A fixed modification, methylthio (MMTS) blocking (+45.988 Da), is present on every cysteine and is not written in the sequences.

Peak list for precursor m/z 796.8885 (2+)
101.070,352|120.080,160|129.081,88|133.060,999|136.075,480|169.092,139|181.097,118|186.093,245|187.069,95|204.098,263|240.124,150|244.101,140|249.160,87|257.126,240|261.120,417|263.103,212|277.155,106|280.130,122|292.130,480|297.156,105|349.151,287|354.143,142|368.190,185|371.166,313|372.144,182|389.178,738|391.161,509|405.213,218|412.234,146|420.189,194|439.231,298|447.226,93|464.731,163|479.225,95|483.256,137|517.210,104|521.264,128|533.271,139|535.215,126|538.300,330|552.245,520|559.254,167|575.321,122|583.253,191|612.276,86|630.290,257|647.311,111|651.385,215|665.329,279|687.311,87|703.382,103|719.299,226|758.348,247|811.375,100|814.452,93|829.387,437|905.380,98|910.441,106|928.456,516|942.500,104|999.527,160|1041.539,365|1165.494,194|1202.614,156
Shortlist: {"FDQPAAGAAVLYQGAN": "high, 99%"}
PTMs: none; Formula: C71H105N19O23; Monoisotopic mass: 1591.7631 Da; Mass error: -0.4 ppm; Bonds covered: 13 of 15; Protein: Venom allergen/ancylostoma secreted protein-like 1 isoform 3 (G4XWW5); Protein positions: 134-149; Precursor neutral mass: 1591.762 Da; Stretches of unproven order: F1-D2, P4-A5
Fragment annotation: 133.06 (y1); 389.18 (y4); 552.25 (y5); 928.46 (b10); 391.16 (b3); 292.13 (int(YQ)); 136.08 (Y immonium); 829.39 (b9); 261.12 (y3); 1041.54 (b11); 101.07 (Q immonium); 371.17 (y4-H2O); 439.23 (int(PAAGAA)); 349.15 (int(YQG)); 665.33 (y6); 204.10 (y2); 630.29 (b6); 758.35 (b8); 257.13 (int(QGA)); 405.21 (int(LYQ)); 263.10 (b2); 420.19 (int(YQGA)); 559.25 (b5); 120.08 (F immonium); 1202.61 (y13); 535.22 (y5-NH3); 277.16 (int(LY)); 910.44 (b10-H2O); 297.16 (int(QPA)); 811.38 (b9-H2O); 187.07 (y2-NH3); 687.31 (b7); 249.16 (int(LY-CO)); 612.28 (b6-H2O)

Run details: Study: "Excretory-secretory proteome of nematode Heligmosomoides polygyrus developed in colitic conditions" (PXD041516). Sample origin: Heligmosomoides polygyrus bakeri. Conditions of this sample: material: excretory-secretory products; time: L4 stage (6 days post infection). Digested with trypsin. Instrument | LTQ Orbitrap Elite.